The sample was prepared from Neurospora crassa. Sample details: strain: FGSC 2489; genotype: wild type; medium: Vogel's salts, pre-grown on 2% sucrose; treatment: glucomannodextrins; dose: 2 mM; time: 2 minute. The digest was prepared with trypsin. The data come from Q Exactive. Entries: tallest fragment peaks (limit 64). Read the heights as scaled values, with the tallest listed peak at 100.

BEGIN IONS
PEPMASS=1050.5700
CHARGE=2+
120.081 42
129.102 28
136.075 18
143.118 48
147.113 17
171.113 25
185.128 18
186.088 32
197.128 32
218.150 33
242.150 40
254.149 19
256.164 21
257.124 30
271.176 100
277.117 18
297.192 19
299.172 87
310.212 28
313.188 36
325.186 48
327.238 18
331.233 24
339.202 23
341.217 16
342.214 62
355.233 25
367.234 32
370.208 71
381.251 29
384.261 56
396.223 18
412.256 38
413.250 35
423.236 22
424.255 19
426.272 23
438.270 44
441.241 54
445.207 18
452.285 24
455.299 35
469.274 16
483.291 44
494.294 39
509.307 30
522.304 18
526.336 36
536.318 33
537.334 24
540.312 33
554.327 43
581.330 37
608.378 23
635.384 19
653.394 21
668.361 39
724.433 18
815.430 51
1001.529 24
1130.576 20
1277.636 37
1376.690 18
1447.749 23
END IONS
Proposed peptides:
1) GAGILAAVAVFESVFSSYLAK	99%
Modifications: none
Formula: C99H154N22O28
Precursor mass error: -2.3 ppm
Explained intensity: 56%
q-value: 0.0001
Source protein: Mitochondrial outer membrane protein OM14 C-terminal domain-containing protein (NCU04946, Q7S3S1)
Protein positions: 157-177
Order not shown by the fragments: G1-G3, S13-V14
Peak annotations: F immonium 120.081; y1-H2O 129.102; Y immonium 136.075; y1 147.113; b3 186.088; y2 218.150; internal AGI 242.150; internal LAA 256.164; a4 271.176; b4 299.172; internal AAVA 313.188; y3 331.233; internal AVAV 341.217; internal AGIL 355.233; a5 384.261; b5 412.256; a6 455.299; b6 483.291; y4 494.294; a7 526.336; b7-H2O 536.318; b7 554.327; y5 581.330; b8-H2O 635.384; b8 653.394; y6 668.361; b9 724.433; y7 815.430; y9 1001.529; y10 1130.576; y11 1277.636; y12 1376.690; y13 1447.749